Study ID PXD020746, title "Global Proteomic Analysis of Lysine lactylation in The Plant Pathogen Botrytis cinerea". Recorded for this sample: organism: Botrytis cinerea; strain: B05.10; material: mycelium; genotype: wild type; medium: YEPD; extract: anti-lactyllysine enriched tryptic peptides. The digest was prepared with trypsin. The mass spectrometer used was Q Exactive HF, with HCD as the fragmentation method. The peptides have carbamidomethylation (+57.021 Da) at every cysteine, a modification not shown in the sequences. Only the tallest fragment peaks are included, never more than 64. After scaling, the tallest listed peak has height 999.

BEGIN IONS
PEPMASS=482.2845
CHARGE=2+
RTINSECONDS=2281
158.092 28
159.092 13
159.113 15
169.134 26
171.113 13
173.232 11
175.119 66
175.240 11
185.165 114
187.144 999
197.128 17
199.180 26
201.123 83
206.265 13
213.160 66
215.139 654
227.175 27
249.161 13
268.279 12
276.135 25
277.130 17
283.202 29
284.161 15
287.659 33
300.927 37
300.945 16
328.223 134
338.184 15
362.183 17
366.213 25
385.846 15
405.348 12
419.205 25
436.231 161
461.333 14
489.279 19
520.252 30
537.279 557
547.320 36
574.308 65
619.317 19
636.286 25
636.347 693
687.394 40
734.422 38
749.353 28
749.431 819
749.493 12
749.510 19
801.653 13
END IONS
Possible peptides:
1. TLIVTGGFR | 98%
Modifications: none; Monoisotopic mass: 962.5549 Da; Mass error: -0.5 ppm; Bond coverage: 5 of 8; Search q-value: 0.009; Neutral mass: 962.554 Da
Ion assignments: 187.14 a2; 749.43 y7; 636.35 y6; 215.14 b2; 537.28 y5; 436.23 y4; 328.22 b3; 185.17 int IV-CO; 201.12 int VT; 175.12 y1; 213.16 int IV; 520.25 y5-NH3; 158.09 y1-NH3; 227.18 int LI; 199.18 int LI-CO; 366.21 y7-H2O++; 419.21 y4-NH3; 619.32 y6-NH3; 197.13 b2-H2O; 362.18 y3-NH3